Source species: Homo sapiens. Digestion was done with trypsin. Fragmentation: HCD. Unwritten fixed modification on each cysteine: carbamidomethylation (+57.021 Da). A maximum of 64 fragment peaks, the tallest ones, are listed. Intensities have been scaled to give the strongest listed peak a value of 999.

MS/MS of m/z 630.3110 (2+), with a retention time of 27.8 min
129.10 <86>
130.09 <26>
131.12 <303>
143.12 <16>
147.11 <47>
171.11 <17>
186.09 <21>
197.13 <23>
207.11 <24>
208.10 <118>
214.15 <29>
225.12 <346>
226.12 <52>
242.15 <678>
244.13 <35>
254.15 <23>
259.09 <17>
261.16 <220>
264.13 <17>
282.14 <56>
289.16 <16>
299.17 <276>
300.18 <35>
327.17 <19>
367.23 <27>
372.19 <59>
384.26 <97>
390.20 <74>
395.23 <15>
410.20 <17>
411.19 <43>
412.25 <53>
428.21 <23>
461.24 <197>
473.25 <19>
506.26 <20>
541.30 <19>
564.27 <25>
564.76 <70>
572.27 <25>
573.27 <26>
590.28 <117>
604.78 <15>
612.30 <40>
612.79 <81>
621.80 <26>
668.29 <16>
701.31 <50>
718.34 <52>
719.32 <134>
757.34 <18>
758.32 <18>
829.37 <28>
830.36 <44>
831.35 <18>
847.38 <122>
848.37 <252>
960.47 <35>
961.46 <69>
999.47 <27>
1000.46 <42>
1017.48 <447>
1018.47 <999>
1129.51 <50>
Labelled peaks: 1018.47 y9+; 242.15 b2+; 225.12 b2-NH3+; 299.17 b3+; 848.37 y7+; 261.16 y2+; 461.24 y4+; 719.32 y6+; 590.28 y5+; 384.26 a4+; 129.10 y1-H2O+; 390.20 y3+; 564.76 y10-H2O++; 961.46 y8+; 372.19 y3-H2O+; 282.14 b3-NH3+; 412.25 b4+; 701.31 y6-H2O+; 1129.51 y10-NH3+; 147.11 y1+; 830.36 y7-H2O+; 1000.46 y9-H2O+; 244.13 y2-NH3+; 214.15 a2+; 999.47 b9+; 621.80 precursor-NH3++; 130.09 y1-NH3+; 572.27 y5-H2O+; 428.21 QGLE internal; 186.09 QG internal; 541.30 b5+; 171.11 GL internal; 259.09 EQ[Deamidated] internal; 143.12 GL-CO internal; 395.23 b4-NH3+
Best match: LQGLEQ[Deamidated]EAENK, probability 85% / LQGLEQEAENK with an M+1 precursor, probability 15%
Modifications: deamidation on Q6; Formula: C52H86N14O22; Theoretical neutral mass: 1258.6041 Da; Error: +2.6 ppm; Bonds covered: 9 of 10; Species: Homo sapiens; Observed mass: 1258.607 Da